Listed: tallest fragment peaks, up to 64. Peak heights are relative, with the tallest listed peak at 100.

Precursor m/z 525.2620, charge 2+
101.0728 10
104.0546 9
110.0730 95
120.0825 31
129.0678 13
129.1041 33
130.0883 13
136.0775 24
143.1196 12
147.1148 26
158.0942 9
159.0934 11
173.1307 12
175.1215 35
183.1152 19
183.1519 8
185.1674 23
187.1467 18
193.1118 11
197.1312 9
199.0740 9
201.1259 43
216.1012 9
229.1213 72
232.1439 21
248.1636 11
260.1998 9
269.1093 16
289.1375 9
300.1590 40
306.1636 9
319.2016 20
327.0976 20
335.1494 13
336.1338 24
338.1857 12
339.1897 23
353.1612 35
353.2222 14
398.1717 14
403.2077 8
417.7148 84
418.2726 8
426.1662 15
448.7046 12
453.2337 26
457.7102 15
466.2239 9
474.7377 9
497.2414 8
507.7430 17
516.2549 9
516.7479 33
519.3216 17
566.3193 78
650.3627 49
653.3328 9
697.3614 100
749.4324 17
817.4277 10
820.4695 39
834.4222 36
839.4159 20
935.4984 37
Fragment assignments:
- y1 +R, 175.1215
- y2 +M, 306.1636
- y3 +F, 453.2337
- y4 +L, 566.3193
- y5 +M, 697.3614
- y6 +H, 834.4222
- y6++, 417.7148
- y7++ +N, 474.7377
- b2 +TN, 216.1012
- b3 +H, 353.1612
- y1-NH3, 158.0942
- y2-NH3, 289.1375
- y7-NH3++, 466.2239
- b2-NH3, 199.0740
- b3-H2O, 335.1494
- b3-NH3, 336.1338
- prec-H2O++, 516.2549
- prec-NH3++, 516.7479
- int(HM), 269.1093
- imm M, 104.0546
- imm H, 110.0730
- imm F, 120.0825
Rank 1: TNHMLFMR, confident, 99%
Modifications: none
Intensity explained: 46%
Cleavages seen: 7 of 7
Observed mass: 1048.509 Da
Probable co-eluting peptide: IDAVMTVATK, 2+, precursor 524.80. Ions: y1 147.1148, b2 229.1213, y2 248.1636, b3 300.1590, y3 319.2016, y4 418.2726, y5 519.3216, y6 650.3627, y7 749.4324, y8 820.4695, y9 935.4984

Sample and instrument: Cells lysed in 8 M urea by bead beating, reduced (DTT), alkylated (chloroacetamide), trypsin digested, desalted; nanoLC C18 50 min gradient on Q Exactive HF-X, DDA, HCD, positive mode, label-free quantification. Sample details: material: bacterial cells; medium: meat simulation medium; time: exponential growth phase. The protease here was trypsin. Instrument and fragmentation method: Q Exactive HF-X, HCD.